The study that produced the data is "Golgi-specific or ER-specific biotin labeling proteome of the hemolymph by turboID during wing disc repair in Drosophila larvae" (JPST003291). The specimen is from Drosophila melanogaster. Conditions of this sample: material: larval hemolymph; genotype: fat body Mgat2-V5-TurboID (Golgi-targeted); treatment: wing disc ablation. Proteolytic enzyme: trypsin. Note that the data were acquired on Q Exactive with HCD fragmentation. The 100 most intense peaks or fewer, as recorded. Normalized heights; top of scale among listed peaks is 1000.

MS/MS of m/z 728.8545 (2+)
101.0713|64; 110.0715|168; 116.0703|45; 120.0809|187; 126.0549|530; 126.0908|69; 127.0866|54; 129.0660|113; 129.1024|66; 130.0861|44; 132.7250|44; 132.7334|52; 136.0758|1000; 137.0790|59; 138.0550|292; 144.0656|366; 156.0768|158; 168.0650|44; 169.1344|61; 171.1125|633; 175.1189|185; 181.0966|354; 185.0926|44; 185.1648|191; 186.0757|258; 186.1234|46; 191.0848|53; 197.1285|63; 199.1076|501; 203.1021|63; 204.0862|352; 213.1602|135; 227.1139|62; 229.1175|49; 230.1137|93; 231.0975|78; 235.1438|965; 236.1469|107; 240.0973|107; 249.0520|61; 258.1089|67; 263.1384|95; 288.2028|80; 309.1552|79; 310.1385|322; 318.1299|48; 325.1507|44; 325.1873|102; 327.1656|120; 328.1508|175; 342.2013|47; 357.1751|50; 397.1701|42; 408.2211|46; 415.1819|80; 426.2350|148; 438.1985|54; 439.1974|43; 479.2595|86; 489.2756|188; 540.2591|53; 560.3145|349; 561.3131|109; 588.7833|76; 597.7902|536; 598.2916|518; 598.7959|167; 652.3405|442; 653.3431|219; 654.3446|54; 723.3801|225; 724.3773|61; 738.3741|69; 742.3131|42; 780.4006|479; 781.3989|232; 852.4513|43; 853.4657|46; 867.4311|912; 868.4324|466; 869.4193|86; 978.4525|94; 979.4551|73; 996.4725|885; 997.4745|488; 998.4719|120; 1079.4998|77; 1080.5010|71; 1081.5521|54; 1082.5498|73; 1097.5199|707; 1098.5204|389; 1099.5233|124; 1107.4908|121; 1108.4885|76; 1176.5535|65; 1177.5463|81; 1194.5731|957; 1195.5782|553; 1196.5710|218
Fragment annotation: {"175.1189": "y1", "288.2028": "y2", "489.2756": "y4", "560.3145": "y5", "723.3801": "y6", "780.4006": "y7", "867.4311": "y8", "996.4725": "y9", "1097.5199": "y10", "1194.5731": "y11", "597.7902": "y11++", "263.1384": "b2", "540.2591": "y10-H2O++", "1176.5535": "y11-H2O", "1177.5463": "y11-NH3", "588.7833": "y11-H2O++", "235.1438": "a2", "169.1344": "int. VP-CO", "171.1125": "int. PT-CO", "181.0966": "int. PT-H2O", "197.1285": "int. VP", "199.1076": "int. PT", "203.1021": "int. TE-CO", "231.0975": "int. TE", "310.1385": "int. PTE-H2O", "318.1299": "int. TES", "328.1508": "int. PTE", "415.1819": "int. PTES", "136.0758": "Imm-Y", "137.0790": "Imm-Y iso1", "236.1469": "a2 iso1", "561.3131": "y5 iso1", "598.2916": "y11++ iso1", "598.7959": "y11++ iso2", "724.3773": "y6 iso1", "781.3989": "y7 iso1", "868.4324": "y8 iso1", "997.4745": "y9 iso1", "998.4719": "y9 iso2", "1098.5204": "y10 iso1", "1099.5233": "y10 iso2", "1195.5782": "y11 iso1", "1196.5710": "y11 iso2"}
Putative IDs:
1) YVPTESGYASNLR, 99%
Intensity explained: 69% | Cleavages seen: 10 of 12 | Source protein: Larval serum protein 2 (Lsp2, Q24388) | Protein's organism: Drosophila melanogaster | Order not shown by the fragments: Y1-V2, S10-N11